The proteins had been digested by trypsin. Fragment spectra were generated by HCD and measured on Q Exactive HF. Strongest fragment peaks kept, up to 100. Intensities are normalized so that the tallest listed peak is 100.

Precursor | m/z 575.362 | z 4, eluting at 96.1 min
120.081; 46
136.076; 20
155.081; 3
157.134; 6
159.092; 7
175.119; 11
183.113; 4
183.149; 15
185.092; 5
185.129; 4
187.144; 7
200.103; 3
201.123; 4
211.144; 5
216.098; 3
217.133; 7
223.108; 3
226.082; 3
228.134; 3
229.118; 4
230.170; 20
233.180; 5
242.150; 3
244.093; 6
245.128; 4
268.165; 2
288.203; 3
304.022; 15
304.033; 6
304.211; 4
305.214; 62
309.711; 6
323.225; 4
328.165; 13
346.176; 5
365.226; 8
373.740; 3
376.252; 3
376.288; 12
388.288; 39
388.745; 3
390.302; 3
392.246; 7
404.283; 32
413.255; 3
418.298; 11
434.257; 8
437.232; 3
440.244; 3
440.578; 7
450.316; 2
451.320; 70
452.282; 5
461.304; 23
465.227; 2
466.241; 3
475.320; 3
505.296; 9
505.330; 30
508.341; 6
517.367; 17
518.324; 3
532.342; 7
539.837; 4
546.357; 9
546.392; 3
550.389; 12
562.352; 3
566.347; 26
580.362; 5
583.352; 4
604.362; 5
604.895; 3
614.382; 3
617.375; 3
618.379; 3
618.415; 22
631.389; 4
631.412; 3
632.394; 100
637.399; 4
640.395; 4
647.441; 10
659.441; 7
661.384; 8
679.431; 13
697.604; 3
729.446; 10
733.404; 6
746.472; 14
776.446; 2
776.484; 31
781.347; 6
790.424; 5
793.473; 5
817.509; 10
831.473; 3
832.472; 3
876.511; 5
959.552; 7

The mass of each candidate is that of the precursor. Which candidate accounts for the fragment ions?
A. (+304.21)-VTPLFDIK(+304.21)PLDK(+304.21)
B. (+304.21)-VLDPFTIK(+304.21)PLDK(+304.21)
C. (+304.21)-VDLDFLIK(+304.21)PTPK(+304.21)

Choose B, (+304.21)-VLDPFTIK(+304.21)PLDK(+304.21).

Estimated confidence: 0.99
Ion assignments: 632.394: b3; 451.320: y1; 305.214: tag ion; 120.081: Imm-F; 404.283: b1; 776.484: y4; 566.347: y2; 517.367: b2; 328.165: PFT-H2O internal; 679.431: y3; 376.288: a1; 647.441: TIK(+304.21) internal; 729.446: b4; 959.552: b6-H2O; 346.176: PFT internal; 876.511: b5; 604.895: y5 2+; 614.382: b3-H2O; 388.745: y4 2+
Likely co-fragmented peptide: (+304.21)-EALVDLGEEFSGR/3 at m/z 575.97, with 175.119: y1; 466.241: y4; 505.296: b2; 618.379: b3; 781.347: y7; 832.472: b5